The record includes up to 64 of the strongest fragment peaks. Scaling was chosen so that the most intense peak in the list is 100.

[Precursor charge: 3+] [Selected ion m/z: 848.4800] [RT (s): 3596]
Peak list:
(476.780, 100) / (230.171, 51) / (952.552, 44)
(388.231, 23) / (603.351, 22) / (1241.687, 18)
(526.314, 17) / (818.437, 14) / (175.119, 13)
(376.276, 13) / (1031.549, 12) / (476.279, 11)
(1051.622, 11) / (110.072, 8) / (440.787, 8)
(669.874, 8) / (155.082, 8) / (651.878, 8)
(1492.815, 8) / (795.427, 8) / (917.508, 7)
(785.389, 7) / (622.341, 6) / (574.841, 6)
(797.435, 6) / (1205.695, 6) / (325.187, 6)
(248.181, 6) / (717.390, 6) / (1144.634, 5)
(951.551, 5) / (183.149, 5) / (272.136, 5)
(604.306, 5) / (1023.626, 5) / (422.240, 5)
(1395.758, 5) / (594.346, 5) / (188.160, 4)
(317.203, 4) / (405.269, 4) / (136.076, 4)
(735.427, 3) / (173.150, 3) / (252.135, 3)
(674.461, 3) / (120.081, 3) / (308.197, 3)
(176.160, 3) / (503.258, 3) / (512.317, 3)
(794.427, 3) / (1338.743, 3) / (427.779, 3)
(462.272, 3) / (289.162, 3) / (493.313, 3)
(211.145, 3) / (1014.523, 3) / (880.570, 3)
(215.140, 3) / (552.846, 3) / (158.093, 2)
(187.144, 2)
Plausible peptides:
1. [TMT6plex]-SK[TMT6plex]YDVPGPPLNVTITDVNR, near certain, 99%
Modified residues: a TMT 6/10/11-plex tag on the N-terminus and a TMT 6/10/11-plex tag on K2
Monoisotopic mass: 2542.4161 Da
Precursor mass error: +0.8 ppm
Protein: Titin (Ttn, A2ASS6)
Position in protein: 14975-14993
Organism: Mus musculus
Measured neutral mass: 2542.418 Da
Assigned peaks: 136.076 is imm Y, 155.082 is int PG, 158.093 is y(1)-NH3+, 175.119 is y(1)+, 183.149 is int PL-CO, 187.144 is int TI-CO, 211.145 is int PL, 215.140 is int TI, 230.171 is tag ion, 252.135 is y(4)++, 272.136 is y(2)-NH3+, 289.162 is y(2)+, 308.197 is int PPL, 317.203 is b(1)+, 325.187 is int PLN, 388.231 is y(3)+, 422.240 is int PPLN, 462.272 is int PGPPL, 476.780 is b(4)++, 503.258 is y(4)+, 526.314 is b(5)++, 574.841 is b(6)++, 594.346 is b(7)-H2O++, 603.351 is b(7)++, 604.306 is y(5)+, 651.878 is b(8)++, 669.874 is y(12)++, 674.461 is b(2)+, 717.390 is y(6)+, 735.427 is int K[TMT6plex]YDV, 818.437 is y(7)+, 917.508 is y(8)+, 952.552 is b(4)+, 1014.523 is y(9)-NH3+, 1023.626 is a(5)+, 1031.549 is y(9)+, 1051.622 is b(5)+, 1144.634 is y(10)+, 1205.695 is b(7)+, 1241.687 is y(11)+, 1338.743 is y(12)+, 1395.758 is y(13)+, 1492.815 is y(14)+

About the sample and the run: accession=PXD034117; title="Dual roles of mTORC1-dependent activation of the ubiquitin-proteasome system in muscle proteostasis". The biological material was derived from Mus musculus. The sample: material: skeletal muscle. The proteins underwent trypsin digestion. Instrument used: Q Exactive HF.